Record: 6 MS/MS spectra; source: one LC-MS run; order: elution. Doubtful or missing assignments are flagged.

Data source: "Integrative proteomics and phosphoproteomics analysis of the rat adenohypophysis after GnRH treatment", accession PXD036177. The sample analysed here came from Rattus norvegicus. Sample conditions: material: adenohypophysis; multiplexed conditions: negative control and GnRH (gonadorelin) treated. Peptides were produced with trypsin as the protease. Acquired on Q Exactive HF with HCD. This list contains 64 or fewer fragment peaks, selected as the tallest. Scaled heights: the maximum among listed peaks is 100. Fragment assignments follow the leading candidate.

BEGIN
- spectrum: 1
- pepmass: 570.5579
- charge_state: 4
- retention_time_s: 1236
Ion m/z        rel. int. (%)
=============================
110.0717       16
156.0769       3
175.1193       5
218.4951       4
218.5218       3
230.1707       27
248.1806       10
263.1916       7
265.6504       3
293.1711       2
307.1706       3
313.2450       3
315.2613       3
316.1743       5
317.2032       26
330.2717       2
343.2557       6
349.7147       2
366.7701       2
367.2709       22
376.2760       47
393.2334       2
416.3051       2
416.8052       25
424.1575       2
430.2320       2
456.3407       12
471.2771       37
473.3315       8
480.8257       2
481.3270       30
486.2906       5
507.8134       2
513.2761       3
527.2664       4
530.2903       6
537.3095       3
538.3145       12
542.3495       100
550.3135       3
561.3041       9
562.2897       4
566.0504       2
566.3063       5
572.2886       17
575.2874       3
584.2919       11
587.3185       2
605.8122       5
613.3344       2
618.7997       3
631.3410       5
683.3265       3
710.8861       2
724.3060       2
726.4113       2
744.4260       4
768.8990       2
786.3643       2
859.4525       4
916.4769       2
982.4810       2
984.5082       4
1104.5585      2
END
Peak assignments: nothing assigned
Plausible peptides: no confident match
Observed mass: 2278.202 Da

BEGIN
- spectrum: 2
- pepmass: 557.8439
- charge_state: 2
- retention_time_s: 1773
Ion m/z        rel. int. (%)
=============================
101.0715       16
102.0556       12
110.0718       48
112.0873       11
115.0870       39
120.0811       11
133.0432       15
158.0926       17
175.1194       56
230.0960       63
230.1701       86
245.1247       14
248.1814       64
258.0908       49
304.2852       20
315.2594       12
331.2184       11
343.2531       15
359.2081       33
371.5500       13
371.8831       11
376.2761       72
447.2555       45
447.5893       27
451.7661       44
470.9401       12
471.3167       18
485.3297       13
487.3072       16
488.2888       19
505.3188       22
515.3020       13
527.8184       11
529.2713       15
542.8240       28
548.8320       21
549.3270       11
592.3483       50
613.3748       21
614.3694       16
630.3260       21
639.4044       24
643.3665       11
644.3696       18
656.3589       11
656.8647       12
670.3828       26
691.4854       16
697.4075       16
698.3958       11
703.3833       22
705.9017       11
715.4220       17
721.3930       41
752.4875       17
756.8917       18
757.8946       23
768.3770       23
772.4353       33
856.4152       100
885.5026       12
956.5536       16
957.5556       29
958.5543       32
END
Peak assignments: 175.1194 = y(1)+ +R, 644.3696 = y(6)+, 715.4220 = y(7)+ +A, 772.4353 = y(8)+ +G, 343.2531 = b(1)+ +(tmt)-L, 471.3167 = b(3)+ +GA, 639.4044 = b(5)+ +PA, 752.4875 = b(6)+ +L, 158.0926 = y(1)-NH3+, 245.1247 = y(2)-NH3+, 697.4075 = y(7)-H2O+, 698.3958 = y(7)-NH3+, 315.2594 = a(1)+, 548.8320 = precursor-H2O++, 549.3270 = precursor-NH3++, 112.0873 = R-NH3 immonium, 230.1701 = tag ion
Plausible peptides:
* (tmt)-LGAPALTSR - good
Backbone bonds with an ion: 6 of 8
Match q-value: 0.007
Observed mass: 1113.673 Da
Stretches of unproven order: P4-A5, T7-S8

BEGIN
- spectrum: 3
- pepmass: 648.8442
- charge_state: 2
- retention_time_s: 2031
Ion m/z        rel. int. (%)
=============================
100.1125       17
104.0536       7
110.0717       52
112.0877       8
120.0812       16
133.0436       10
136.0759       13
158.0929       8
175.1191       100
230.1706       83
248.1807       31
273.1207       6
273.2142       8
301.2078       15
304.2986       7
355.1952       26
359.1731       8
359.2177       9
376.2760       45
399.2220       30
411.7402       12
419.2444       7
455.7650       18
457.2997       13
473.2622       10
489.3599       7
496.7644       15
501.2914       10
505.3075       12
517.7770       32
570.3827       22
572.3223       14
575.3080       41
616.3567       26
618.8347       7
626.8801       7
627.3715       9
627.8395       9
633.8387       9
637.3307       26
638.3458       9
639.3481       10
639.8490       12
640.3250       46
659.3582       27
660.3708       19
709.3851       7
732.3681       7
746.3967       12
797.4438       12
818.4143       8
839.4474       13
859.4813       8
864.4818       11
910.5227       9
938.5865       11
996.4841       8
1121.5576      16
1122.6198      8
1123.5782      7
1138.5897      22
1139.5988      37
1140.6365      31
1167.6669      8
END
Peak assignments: nothing assigned
Plausible peptides: unknown
Observed mass: 1295.674 Da

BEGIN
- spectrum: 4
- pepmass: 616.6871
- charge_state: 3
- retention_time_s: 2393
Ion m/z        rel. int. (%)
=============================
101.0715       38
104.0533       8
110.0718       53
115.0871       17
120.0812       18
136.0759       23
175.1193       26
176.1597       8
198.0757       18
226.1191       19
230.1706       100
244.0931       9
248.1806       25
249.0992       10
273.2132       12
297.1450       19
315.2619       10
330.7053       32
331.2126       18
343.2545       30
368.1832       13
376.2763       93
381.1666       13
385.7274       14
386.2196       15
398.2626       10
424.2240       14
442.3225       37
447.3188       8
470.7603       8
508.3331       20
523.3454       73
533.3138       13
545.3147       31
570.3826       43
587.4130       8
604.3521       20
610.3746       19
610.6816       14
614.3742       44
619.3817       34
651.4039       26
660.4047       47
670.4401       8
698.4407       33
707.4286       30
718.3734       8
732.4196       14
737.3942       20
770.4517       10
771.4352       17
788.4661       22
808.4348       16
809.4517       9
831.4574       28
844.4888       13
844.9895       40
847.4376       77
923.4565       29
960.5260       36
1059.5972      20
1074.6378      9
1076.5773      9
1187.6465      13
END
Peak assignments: nothing assigned
Plausible peptides: no peptide assigned
Observed mass: 1847.039 Da

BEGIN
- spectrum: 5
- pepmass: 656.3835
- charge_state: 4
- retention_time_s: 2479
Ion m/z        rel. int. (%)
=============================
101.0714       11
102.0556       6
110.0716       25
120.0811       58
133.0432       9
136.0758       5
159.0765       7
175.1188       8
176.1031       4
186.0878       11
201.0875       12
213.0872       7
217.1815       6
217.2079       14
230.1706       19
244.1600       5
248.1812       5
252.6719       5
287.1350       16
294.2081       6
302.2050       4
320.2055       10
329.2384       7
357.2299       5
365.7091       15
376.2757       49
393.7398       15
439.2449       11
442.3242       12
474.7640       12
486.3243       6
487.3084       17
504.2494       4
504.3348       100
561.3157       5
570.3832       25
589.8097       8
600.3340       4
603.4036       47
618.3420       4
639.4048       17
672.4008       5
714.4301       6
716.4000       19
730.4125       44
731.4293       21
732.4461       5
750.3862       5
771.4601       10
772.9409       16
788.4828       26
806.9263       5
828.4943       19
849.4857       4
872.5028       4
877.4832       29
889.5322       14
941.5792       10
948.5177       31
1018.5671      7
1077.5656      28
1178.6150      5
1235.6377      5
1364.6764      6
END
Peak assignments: 175.1188 = y(1)+ +R, 672.4008 = y(6)+, 828.4943 = y(8)+ +GV, 941.5792 = y(9)+ +L, 561.3157 = b(8)++, 716.4000 = b(12)++, 772.9409 = b(13)++ +L, 714.4301 = y(14)-NH3++, 948.5177 = b(6)-NH3+, 474.7640 = b(6)-NH3++, 101.0714 = Q immonium, 102.0556 = E immonium, 110.0716 = H immonium, 230.1706 = tag ion
Plausible peptides:
* (tmt)-QRPEPQGVGPVGLHLGVTPSVLR - good
Backbone bonds with an ion: 7 of 22
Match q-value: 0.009
Observed mass: 2621.505 Da
Stretches of unproven order: Q1-V8, G9-G12, G16-V17, T18-L22

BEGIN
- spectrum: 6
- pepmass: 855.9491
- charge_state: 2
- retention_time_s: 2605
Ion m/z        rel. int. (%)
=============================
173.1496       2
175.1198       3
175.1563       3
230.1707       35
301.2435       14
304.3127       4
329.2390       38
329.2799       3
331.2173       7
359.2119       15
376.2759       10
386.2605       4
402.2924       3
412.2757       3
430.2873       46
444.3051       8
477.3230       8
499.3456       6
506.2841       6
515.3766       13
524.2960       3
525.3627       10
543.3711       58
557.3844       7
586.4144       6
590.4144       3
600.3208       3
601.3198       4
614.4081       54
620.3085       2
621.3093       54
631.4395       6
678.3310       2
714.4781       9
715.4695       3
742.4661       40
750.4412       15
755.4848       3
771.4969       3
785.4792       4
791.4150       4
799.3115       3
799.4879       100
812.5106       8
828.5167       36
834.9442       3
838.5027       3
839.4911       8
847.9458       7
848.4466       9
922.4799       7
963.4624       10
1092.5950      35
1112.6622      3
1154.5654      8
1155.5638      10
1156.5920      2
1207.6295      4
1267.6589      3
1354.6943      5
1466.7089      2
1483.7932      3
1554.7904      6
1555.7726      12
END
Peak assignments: nothing assigned
Plausible peptides: no confident match
Observed mass: 1709.884 Da